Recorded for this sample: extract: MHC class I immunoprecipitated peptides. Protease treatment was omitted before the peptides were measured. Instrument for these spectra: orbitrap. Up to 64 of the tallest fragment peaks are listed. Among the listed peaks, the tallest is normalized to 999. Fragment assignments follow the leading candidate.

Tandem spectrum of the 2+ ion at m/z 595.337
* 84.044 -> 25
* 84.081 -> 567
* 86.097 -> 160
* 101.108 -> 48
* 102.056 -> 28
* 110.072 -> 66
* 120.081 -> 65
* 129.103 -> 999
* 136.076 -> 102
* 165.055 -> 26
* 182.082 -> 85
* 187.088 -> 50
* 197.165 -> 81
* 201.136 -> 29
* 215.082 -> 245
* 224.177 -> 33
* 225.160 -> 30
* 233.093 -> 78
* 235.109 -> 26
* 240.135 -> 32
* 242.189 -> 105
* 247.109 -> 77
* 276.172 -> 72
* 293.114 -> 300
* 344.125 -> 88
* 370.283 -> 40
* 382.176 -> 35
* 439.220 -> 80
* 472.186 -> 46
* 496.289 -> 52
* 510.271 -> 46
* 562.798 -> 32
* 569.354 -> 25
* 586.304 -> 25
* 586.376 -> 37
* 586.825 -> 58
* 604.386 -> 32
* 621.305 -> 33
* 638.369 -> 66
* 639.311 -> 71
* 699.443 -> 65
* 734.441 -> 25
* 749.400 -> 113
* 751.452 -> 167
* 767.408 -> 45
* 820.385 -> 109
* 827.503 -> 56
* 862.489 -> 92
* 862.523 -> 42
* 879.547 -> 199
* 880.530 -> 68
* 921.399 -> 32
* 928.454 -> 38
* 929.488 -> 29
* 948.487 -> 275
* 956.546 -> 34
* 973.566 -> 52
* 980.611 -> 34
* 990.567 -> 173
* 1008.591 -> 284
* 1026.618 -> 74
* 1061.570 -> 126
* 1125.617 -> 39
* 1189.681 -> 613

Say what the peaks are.
182.082 y1 +Y, 439.220 y3 +KE, 820.385 y6 +SFF, 948.487 y7 +K, 1061.570 y8 +L, 242.189 b2 +KL, 370.283 b3 +K, 604.386 b5 +SF, 751.452 b6 +F, 879.547 b7 +K, 1008.591 b8 +E, 293.114 y2-H2O, 224.177 b2-H2O, 225.160 b2-NH3, 586.376 b5-H2O, 862.523 b7-NH3, 496.289 b8-NH3 2+, 101.108 a1, 586.825 parent-NH3 2+, 382.176 int SFF, 510.271 int KSFF, 84.044 imm(E-H2O), 84.081 imm(K-NH3), 86.097 imm(L/I), 102.056 imm(E), 120.081 imm(F), 136.076 imm(Y)

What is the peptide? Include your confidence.
KLKSFFKEY - confident

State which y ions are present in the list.
y1, y3, y6, y7 and y8.